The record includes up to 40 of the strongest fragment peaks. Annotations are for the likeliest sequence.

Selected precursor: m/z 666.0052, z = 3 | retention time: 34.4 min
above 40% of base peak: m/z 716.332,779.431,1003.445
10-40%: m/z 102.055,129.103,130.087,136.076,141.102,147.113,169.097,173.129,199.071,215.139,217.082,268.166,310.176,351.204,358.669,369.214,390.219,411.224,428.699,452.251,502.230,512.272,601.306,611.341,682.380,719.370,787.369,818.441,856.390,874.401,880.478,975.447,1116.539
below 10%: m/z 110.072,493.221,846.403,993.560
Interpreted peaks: nothing assigned
What it could be: unidentified
Observed mass: 1994.994 Da

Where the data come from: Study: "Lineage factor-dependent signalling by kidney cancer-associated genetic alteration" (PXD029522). The sample was sourced from Homo sapiens. Conditions of this sample: material: cells; health: clear cell renal cell carcinoma; treatment: anti-PAX8 pull-down. The digestion used trypsin. Spectra from Q Exactive, fragmentation method HCD.